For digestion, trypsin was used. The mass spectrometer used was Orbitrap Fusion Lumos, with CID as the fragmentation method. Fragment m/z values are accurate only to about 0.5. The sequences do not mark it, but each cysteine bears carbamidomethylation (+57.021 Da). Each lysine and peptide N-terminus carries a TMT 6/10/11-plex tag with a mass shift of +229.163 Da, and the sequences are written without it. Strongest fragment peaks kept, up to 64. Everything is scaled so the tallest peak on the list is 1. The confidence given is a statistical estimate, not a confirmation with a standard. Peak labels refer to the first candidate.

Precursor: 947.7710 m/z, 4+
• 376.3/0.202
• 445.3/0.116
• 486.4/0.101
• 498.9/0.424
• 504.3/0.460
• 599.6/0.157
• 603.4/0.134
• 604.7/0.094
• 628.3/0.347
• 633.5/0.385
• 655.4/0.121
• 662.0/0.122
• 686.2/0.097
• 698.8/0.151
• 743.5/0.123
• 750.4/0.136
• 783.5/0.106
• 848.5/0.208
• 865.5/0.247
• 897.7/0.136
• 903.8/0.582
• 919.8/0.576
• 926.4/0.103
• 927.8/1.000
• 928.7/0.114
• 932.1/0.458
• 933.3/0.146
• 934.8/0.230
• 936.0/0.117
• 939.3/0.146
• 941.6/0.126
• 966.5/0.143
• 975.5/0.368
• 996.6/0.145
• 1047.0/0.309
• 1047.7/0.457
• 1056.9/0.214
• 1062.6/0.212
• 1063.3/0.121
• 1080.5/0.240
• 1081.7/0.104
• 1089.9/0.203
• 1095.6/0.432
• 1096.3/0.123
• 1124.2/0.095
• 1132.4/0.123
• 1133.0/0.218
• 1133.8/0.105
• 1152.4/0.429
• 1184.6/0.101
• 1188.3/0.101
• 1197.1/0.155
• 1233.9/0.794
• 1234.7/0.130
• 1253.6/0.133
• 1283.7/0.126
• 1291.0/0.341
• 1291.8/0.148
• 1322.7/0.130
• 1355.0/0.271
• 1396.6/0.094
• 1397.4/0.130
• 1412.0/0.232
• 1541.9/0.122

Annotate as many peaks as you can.
376.3 [y1]; 445.3 [b2]; 486.4 [y2-H2O]; 498.9 [b7 2+]; 504.3 [y2]; 603.4 [y3]; 655.4 [b4]; 662.0 [y9 2+]; 743.5 [y10 2+]; 750.4 [y4]; 783.5 [b5]; 848.5 [y5-NH3 or y12 2+]; 865.5 [y5]; 941.6 [b13 2+]; 966.5 [y6]; 996.6 [b7]; 1047.0 [b15 2+]; 1062.6 [y7-H2O]; 1080.5 [y7]; 1081.7 [y7 M+1]; 1095.6 [b16 2+]; 1133.0 [y15 2+]; 1152.4 [b17 2+]; 1184.6 [b9]; 1197.1 [y16 2+]; 1233.9 [b18 2+]; 1253.6 [y17 2+]; 1283.7 [b10]; 1291.0 [b19 2+]; 1322.7 [y9]; 1355.0 [b20 2+]; 1396.6 [b11 or y20 2+]; 1412.0 [b21 2+]

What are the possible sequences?
SQPLQNVSTVLQKPNPLYNQNTDM[Oxidation]VQK (very strong)

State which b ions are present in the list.
b2, b4, b5, b7, b9, b10, b13, b15, b16, b17, b18, b19, b20 and b21.